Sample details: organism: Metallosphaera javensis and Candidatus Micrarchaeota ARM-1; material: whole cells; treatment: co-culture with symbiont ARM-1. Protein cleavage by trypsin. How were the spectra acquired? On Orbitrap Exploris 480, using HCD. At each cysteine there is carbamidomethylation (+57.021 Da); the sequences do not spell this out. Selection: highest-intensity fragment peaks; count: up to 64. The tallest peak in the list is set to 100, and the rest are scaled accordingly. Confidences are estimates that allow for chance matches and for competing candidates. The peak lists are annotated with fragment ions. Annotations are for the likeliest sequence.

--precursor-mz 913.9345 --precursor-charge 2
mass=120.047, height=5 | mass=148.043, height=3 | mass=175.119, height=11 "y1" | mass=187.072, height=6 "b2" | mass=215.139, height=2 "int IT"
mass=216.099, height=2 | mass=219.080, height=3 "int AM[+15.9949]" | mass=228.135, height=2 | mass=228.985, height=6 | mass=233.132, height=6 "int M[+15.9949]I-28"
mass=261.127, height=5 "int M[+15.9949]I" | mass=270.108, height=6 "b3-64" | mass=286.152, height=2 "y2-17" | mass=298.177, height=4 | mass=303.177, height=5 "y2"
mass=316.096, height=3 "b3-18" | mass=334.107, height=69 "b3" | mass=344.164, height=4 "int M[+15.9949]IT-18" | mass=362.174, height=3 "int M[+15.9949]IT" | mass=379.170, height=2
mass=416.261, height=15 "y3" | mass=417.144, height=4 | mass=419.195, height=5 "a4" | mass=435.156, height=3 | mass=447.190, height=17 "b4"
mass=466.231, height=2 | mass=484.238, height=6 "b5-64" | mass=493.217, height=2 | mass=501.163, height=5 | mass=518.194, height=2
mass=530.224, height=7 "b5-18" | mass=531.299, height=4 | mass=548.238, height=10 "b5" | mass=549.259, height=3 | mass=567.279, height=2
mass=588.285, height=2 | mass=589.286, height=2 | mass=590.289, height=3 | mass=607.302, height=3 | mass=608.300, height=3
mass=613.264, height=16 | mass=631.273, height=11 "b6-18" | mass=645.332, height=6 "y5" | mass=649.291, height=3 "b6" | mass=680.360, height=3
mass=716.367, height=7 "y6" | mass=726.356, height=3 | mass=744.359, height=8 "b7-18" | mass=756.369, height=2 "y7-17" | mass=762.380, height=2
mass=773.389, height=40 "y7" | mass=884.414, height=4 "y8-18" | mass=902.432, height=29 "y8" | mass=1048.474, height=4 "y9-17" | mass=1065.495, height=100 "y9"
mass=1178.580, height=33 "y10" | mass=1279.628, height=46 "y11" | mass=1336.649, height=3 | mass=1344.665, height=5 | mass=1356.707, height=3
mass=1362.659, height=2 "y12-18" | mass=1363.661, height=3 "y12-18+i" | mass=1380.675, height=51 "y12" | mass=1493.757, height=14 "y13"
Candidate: DAM[+15.9949]ITTIYEGANDIQR
P(correct): 99%
Modifications: oxidation on M3 | Share of listed intensity explained: 85% | Cleavages seen: 13 of 15 | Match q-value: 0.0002 | Precursor neutral mass: 1825.854 Da